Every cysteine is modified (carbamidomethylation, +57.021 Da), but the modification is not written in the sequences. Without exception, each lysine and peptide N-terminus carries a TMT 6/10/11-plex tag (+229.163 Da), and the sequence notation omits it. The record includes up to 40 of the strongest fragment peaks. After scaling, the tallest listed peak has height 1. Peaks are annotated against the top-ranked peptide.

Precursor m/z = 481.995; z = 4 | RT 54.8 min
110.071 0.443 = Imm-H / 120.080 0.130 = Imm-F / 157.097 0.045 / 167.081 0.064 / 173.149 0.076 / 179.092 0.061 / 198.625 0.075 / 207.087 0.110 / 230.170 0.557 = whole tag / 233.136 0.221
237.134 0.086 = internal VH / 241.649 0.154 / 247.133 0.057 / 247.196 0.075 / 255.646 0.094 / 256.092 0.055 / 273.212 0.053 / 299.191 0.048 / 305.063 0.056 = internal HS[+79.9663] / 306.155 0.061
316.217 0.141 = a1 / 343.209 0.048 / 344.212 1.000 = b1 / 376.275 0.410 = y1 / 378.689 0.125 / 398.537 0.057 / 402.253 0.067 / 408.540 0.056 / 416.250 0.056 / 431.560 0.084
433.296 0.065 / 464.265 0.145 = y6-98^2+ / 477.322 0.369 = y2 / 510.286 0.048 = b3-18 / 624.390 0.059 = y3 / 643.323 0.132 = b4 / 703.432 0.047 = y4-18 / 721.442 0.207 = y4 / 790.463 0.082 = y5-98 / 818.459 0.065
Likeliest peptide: NPSDSAVHS[+79.9663]PFTK
Match probability: 0.99
Intensity explained: 68%; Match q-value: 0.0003; Source protein: Ubiquitin-associated protein 2-like (UBAP2L, Q14157); Location: 408-420; Precursor neutral mass: 1923.951 Da

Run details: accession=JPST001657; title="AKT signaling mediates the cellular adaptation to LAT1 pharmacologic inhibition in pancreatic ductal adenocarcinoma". Species: Homo sapiens. Digestion protease: trypsin. The measurements were made on Q Exactive.